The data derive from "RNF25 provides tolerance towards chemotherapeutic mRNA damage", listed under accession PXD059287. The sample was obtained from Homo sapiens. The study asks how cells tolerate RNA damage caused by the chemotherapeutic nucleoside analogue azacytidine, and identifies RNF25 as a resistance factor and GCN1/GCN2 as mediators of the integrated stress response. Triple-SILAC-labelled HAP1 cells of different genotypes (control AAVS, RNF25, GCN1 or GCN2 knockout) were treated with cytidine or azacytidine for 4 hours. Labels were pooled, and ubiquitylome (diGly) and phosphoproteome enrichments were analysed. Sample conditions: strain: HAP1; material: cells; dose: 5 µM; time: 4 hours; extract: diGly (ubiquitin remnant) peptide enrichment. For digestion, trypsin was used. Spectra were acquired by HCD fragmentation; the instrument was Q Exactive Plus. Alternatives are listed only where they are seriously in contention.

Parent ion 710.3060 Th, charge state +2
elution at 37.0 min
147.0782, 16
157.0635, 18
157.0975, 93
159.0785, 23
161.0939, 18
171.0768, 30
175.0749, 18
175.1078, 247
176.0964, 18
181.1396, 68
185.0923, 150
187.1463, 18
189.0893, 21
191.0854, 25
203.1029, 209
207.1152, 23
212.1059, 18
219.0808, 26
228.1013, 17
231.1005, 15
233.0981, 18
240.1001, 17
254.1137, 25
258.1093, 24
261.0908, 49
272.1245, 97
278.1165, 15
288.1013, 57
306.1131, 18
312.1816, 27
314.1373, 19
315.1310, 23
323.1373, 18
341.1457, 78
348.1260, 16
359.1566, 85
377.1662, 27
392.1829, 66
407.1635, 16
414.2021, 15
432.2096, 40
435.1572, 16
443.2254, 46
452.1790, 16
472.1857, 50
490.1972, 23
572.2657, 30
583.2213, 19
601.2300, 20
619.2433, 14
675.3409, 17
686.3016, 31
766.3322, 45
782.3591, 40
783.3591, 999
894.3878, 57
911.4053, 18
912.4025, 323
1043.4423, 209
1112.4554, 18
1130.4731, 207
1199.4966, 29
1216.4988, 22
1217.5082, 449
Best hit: TTSSMEPNEMMR[Label:13C(6)]
ID confidence: 0.99
Formula: C48[13C]6H92N16O22S3; Theoretical neutral mass: 1418.5936 Da; Error: +2.7 ppm; Cleavages seen: 10 of 11; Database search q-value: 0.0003; Source protein: Serine/threonine-protein kinase MARK2 (MARK2, Q7KZI7); Precursor neutral mass: 1418.597 Da; Order not shown by the fragments: none
Annotated peaks:
- 181.1396: y1
- 312.1816: y2
- 443.2254: y3
- 572.2657: y4
- 686.3016: y5
- 783.3591: y6
- 392.1829: y6²⁺
- 912.4025: y7
- 1043.4423: y8
- 1130.4731: y9
- 1217.5082: y10
- 203.1029: b2
- 377.1662: b4
- 766.3322: y6-NH3
- 894.3878: y7-H2O
- 1112.4554: y9-H2O
- 1199.4966: y10-H2O
- 185.0923: b2-H2O
- 272.1245: b3-H2O
- 359.1566: b4-H2O
- 490.1972: b5-H2O
- 619.2433: b6-H2O
- 175.1078: a2
- 161.0939: TS-CO internal
- 171.0768: TS-H2O internal
- 189.0893: TS internal
- 191.0854: SM-CO internal
- 219.0808: SM internal
- 233.0981: ME-CO internal
- 261.0908: ME internal
- 288.1013: SSM-H2O internal
- 306.1131: SSM internal
- 323.1373: EPN-H2O internal
- 341.1457: EPN internal
- 435.1572: SSME internal
- 472.1857: MEPN internal